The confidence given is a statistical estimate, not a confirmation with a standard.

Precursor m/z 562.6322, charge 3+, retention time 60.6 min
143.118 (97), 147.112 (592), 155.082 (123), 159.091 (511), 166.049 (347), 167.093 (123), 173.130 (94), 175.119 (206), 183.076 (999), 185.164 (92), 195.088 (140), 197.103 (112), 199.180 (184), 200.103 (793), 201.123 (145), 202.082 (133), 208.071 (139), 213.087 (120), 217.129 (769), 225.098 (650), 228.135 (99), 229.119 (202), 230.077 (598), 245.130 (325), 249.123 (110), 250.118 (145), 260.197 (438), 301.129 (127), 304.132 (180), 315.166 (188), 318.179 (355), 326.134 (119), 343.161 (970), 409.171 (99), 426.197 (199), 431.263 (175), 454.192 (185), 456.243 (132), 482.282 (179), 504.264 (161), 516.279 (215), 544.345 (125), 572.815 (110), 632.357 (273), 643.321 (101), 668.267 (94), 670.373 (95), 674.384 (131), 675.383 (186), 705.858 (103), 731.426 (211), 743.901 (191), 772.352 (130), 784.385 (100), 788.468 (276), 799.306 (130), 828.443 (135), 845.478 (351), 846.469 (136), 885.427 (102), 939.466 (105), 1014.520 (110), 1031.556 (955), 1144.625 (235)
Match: AQNDLIWNVKDELK (0.99)
Modifications: none
Theoretical neutral mass: 1684.8784 Da
Precursor error: -2.2 ppm
Matched intensity: 46%
Cleavages seen: 9 of 13
From protein: Poly [ADP-ribose] polymerase 1 (PARP1, P18493)
Stretches of unproven order: A1-Q2, N3-L5, D11-E12
Annotation:
147.112 y1+
260.197 y2+
504.264 y4+
632.357 y5+
731.426 y6+
845.478 y7+
1031.556 y8+
516.279 y8++
1144.625 y9+
572.815 y9++
743.901 y12++
200.103 b2+
828.443 y7-NH3+
1014.520 y8-NH3+
183.076 b2-NH3+
343.161 int NDL
456.243 int NDLI
159.091 imm(W)
Likely co-fragmented peptide: QHSNSNMVIMLIGNK, 3+, precursor 562.62. Ions: y3+ 318.179, y4+ 431.263, y5+ 544.345, y6+ 675.383, y7+ 788.468

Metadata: Material from Bos taurus was analysed. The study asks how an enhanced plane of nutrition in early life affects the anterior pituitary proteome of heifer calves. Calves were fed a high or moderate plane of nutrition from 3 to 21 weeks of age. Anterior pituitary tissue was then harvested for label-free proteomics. Sample details: material: anterior pituitary; time: 21 weeks of age. Proteolytic enzyme: trypsin. Acquisition details: instrument Q Exactive HF, fragmentation HCD.